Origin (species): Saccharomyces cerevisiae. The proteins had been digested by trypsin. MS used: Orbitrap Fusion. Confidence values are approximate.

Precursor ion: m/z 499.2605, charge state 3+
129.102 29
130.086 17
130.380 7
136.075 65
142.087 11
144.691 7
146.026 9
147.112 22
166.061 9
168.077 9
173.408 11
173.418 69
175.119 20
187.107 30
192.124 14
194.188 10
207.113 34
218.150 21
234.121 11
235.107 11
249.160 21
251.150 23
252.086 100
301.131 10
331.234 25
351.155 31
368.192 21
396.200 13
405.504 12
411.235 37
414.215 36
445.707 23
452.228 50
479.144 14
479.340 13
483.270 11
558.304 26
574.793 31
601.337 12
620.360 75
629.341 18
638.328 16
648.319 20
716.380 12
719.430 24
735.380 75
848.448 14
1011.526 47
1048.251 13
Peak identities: {"immonium Y": 136.075, "y(1)": 175.119, "a(2)": 207.113, "b(4)-H2O^2": 234.121, "b(2)": 235.107, "y(5)^2": 368.192, "int. YLH": 414.215, "y(3)": 452.228, "y(8)^2": 574.793, "y(4)": 638.328, "b(5)": 648.319, "y(5)": 735.380, "y(6)": 848.448, "y(7)": 1011.526}
Sequences that fit:
- AYLHYIPK(+58.01)YNR	75%
- another sequence or form	25%
Precursor neutral mass: 1494.760 Da